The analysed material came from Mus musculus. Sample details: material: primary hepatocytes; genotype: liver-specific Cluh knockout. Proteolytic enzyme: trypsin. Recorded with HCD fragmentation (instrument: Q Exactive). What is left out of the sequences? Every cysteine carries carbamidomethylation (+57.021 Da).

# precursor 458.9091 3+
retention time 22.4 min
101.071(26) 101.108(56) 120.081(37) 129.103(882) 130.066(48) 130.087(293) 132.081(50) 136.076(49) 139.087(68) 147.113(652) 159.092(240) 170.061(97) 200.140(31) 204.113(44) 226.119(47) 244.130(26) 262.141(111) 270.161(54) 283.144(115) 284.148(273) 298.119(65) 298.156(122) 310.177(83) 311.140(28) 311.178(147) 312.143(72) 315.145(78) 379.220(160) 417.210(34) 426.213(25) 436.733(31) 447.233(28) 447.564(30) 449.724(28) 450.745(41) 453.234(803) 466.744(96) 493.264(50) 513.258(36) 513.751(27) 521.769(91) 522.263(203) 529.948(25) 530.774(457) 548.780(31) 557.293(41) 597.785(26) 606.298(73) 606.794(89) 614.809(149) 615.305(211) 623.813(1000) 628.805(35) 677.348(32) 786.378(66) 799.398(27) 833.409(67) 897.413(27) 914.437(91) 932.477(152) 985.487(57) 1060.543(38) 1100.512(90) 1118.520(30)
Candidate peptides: {"KWQVSREAQDK": 0.99}
Mods: none
Explained intensity: 74%
Bonds covered: 7 of 10
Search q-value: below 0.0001
Observed mass: 1373.705 Da
Order not shown by the fragments: S5-A8
Annotated peaks: imm(Q) 101.071; a1 101.108; y1-H2O 129.103; y1-NH3 130.087; y1 147.113; imm(W) 159.092; y2-H2O 244.130; y2 262.141; b2-NH3 298.156; int WQ 315.145; y7 2+ 417.210; b3-NH3 426.213; parent-NH3 3+ 453.234; y8 2+ 466.744; b8 2+ 493.264; y9-H2O 2+ 521.769; y9-NH3 2+ 522.263; y9 2+ 530.774; b9-NH3 2+ 548.780; b9 2+ 557.293; b10-NH3 2+ 606.298; b10-NH3 2+ isotope 606.794; b10 2+ 614.809; y10-NH3 2+ 615.305; y10 2+ 623.813; y7 833.409; y8 932.477; y9 1060.543